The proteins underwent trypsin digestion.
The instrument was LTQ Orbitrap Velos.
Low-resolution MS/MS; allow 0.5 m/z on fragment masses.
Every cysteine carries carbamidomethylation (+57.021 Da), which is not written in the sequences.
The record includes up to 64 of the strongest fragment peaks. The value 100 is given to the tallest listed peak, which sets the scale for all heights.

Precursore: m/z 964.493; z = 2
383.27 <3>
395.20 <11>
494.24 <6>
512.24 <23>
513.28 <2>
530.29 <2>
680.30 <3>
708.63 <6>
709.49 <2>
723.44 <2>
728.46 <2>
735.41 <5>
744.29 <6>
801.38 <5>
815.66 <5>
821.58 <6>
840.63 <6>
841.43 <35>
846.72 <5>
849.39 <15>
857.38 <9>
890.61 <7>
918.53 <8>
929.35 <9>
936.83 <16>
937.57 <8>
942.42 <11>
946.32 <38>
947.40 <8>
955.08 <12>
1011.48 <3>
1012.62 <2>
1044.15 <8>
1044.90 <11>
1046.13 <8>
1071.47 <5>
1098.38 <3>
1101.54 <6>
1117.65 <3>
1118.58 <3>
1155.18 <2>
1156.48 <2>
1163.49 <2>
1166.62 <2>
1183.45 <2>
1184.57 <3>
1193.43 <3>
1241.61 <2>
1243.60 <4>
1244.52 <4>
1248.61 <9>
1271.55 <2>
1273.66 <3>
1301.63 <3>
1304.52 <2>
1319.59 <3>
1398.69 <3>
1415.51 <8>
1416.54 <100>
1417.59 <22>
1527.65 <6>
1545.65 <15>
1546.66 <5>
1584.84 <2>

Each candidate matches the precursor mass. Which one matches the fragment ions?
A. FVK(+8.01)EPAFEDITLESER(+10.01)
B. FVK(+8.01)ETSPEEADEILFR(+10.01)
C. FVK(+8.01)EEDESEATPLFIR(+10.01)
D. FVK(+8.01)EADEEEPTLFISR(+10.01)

A (FVK(+8.01)EPAFEDITLESER(+10.01)). Ion types: b and y; matched: 18 for A, 8 for B, 10 for C and 8 for D.

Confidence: secure, 99%
Peaks accounted for:
y12: 1416.54
y14²⁺: 841.43
b4: 512.24
y12+i: 1417.59
y13: 1545.65
y7: 857.38
y10: 1248.61
y9: 1101.54
b4-H2O: 494.24
y6: 744.29
y13+i: 1546.66
b9: 1071.47
y11: 1319.59
b6: 680.30
y11-H2O: 1301.63
b10: 1184.57
y4: 530.29
b10-H2O: 1166.62